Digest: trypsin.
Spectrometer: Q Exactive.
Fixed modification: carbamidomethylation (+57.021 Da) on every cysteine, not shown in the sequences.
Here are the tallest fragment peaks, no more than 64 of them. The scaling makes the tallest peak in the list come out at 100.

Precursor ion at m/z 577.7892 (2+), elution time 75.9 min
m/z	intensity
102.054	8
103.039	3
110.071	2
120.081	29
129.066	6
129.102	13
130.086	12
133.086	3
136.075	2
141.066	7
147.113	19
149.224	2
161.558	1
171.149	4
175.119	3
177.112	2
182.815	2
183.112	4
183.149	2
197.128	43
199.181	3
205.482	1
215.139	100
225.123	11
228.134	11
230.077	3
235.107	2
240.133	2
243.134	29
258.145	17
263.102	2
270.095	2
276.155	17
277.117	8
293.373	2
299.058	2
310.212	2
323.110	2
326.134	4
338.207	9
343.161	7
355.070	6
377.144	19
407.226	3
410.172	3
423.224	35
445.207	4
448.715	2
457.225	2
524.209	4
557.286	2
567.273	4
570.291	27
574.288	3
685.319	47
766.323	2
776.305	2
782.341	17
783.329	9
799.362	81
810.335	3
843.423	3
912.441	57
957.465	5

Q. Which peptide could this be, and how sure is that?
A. ELLNDFFEK (confidence 0.99)

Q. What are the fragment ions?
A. a2 at 215.139, y6 at 799.362, y7 at 912.441, y5 at 685.319, y3 at 423.224, imm(F) at 120.081, b2 at 243.134, y4 at 570.291, y1 at 147.113, NDF internal at 377.144, y2 at 276.155, y2-18 at 258.145, y6-17 at 782.341, y1-18 at 129.102, y1-17 at 130.086, b2-18 at 225.123, LN internal at 228.134, b3-18 at 338.207, a1 at 102.054, FE internal at 277.117, y5^2 at 343.161, b5-18 at 567.273, ND internal at 230.077, DFF internal at 410.172, DF internal at 263.102, DF-28 internal at 235.107